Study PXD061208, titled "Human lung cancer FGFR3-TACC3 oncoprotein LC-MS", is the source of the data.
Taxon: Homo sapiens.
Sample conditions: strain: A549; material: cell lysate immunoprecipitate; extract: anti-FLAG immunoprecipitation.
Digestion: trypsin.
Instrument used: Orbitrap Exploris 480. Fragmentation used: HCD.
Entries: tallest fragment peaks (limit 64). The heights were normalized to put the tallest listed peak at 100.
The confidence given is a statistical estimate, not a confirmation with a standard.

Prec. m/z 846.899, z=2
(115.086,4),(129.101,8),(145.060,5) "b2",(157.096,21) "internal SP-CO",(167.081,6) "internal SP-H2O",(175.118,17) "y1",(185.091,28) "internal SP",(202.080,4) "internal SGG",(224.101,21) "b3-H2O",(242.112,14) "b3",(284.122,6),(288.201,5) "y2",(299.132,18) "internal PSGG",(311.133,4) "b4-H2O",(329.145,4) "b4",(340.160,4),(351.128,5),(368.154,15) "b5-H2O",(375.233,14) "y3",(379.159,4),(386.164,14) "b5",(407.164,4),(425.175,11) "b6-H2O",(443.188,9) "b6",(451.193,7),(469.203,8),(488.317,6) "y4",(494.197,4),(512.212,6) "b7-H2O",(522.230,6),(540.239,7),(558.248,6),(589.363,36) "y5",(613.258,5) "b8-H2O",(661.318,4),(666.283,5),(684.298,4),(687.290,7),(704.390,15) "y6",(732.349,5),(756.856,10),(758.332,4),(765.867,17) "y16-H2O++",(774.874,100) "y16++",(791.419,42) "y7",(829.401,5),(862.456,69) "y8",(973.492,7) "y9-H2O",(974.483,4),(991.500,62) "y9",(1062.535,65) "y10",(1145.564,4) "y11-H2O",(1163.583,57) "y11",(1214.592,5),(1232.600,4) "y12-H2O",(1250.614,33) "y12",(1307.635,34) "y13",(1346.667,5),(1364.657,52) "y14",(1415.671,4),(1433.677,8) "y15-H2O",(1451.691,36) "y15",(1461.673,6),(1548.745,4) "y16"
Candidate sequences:
1. GSPSGGSTAEASDTLSIR (99%)
Modified residues: none; Backbone bonds with an ion: 16 of 17; Order taken from the database: G1-S2